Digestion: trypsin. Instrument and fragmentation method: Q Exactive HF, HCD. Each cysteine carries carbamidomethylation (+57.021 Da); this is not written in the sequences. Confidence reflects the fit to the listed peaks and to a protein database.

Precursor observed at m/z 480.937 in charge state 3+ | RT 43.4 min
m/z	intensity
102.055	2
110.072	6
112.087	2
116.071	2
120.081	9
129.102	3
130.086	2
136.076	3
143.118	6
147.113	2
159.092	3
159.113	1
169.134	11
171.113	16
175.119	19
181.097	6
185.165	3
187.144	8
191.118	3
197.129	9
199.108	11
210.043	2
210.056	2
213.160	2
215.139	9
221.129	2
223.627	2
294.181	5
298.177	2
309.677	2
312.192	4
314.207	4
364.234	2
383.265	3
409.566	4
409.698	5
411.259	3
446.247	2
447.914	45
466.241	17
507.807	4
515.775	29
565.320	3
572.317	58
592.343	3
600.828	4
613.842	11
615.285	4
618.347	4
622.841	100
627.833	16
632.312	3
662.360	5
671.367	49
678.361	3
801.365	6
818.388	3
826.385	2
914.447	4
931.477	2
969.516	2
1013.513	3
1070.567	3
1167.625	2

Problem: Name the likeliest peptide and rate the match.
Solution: VPTLVIWGERDR, 0.99

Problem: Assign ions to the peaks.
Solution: y10++ = 622.84; y9++ = 572.32; y11++ = 671.37; y11+++ = 447.91; y8++ = 515.78; y1 = 175.12; y7++ = 466.24; int. PT-CO = 171.11; int. PT = 199.11; a2 = 169.13; b2 = 197.13; int. TL = 215.14; int. TL-CO = 187.14; int. PT-H2O = 181.10; y6-NH3 = 801.37; y6++ = 409.70; y11-H2O++ = 662.36; int. PTL-H2O = 294.18; y5-NH3 = 615.29; y7-NH3 = 914.45; int. PTL = 312.19; int. TLV = 314.21; int. LV-CO = 185.17; y6 = 818.39; b4 = 411.26; y5 = 632.31; a4 = 383.27; y8-NH3 = 1013.51; immonium W = 159.09; y7 = 931.48; int. LV = 213.16; y3++ = 223.63; immonium E = 102.06; immonium R-NH3 = 112.09; y3 = 446.25; b3 = 298.18